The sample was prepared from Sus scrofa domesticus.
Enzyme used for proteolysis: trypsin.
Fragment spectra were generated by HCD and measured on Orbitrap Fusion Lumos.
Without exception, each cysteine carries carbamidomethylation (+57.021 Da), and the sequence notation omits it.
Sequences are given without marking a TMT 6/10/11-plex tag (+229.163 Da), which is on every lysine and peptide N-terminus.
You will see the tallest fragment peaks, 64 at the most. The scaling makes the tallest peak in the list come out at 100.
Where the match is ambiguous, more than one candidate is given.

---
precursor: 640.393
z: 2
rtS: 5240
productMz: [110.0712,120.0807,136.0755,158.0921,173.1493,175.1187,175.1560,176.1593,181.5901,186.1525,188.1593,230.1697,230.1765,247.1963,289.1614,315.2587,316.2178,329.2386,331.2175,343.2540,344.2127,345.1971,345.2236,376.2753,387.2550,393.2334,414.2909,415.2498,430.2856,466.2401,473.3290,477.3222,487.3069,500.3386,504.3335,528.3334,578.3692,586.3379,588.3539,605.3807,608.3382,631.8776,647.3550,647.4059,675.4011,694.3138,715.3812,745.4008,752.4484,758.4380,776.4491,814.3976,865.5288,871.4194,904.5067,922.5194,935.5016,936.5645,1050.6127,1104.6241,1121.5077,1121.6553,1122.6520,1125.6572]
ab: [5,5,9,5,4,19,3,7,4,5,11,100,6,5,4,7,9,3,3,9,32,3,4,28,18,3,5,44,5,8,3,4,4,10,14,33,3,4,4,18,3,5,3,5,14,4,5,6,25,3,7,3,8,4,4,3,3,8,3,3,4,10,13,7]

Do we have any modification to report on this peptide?
None.

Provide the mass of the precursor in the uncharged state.
From (m/z − 1.00728) × 2 we get 1278.771 Da.

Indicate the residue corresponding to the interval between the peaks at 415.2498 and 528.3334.
The observed gap, 113.0836, agrees with the residue mass of leucine or isoleucine (L/I), 113.0841.

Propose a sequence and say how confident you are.
1. NAIFTQK [0.99]

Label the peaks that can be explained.
376.2753 is y1+ | 504.3335 is y2+ | 605.3807 is y3+ | 752.4484 is y4+ | 865.5288 is y5+ | 936.5645 is y6+ | 344.2127 is b1+ | 415.2498 is b2+ | 528.3334 is b3+ | 675.4011 is b4+ | 776.4491 is b5+ | 904.5067 is b6+ | 487.3069 is y2-NH3+ | 588.3539 is y3-NH3+ | 758.4380 is b5-H2O+ | 316.2178 is a1+ | 387.2550 is a2+ | 500.3386 is a3+ | 647.4059 is a4+ | 631.8776 is precursor-NH3++ | 120.0807 is immonium F | 230.1697 is whole tag

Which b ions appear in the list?
b1, b2, b3, b4, b5 and b6.

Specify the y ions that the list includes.
y1, y2, y3, y4, y5 and y6.